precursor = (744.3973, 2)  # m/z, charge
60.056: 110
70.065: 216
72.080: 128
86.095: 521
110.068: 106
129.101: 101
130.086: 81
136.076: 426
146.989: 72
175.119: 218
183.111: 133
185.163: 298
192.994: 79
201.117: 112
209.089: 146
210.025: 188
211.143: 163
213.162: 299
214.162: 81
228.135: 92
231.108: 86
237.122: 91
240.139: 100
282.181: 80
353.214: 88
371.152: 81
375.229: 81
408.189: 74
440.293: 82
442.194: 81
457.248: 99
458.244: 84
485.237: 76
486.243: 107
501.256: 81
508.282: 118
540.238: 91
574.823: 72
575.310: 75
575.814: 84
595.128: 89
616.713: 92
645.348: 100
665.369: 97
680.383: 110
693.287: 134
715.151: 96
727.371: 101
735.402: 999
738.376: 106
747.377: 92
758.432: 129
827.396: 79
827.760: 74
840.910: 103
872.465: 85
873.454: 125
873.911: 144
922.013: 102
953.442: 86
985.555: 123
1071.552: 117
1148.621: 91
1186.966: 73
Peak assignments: {"y1 +R": 175.119, "y4 +AYV": 508.282, "y5 +H": 645.348, "y6 +L": 758.432, "y7 +N": 872.465, "y8 +L": 985.555, "y9 +Y": 1148.621, "y9(2+)": 574.823, "b2-H2O": 209.089, "b4-H2O": 485.237, "parent-H2O(2+)": 735.402, "internal-PL": 211.143, "internal-LN": 228.135, "imm P": 70.065, "imm V": 72.080, "imm L/I": 86.095, "imm Y": 136.076}
Best match: EPLYLNLHAYVR (high, 99%)
Modified residues: none
Molecular formula: C70H106N18O18
Theoretical neutral mass: 1486.7932 Da
Mass error: -8.9 ppm
Bond coverage: 7 of 11
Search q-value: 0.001
Observed mass: 1486.780 Da
Residues the ladder does not order: E1-L3, A9-V11

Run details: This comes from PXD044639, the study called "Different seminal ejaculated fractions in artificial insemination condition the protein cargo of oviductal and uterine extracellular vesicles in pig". Sample source (organism): Sus scrofa domesticus. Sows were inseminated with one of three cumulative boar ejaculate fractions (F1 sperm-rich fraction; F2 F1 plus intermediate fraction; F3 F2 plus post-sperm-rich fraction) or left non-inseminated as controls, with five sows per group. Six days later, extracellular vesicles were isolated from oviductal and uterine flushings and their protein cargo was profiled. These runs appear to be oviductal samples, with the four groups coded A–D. Experimental condition: strain: Large White x Landrace crossbred sows; time: day 6 after onset of estrus or insemination; method: Agilent 6550 Q-TOF, reversed-phase C18, positive ESI, auto MS/MS. Digestion of the proteins employed trypsin. Fragmentation by CID.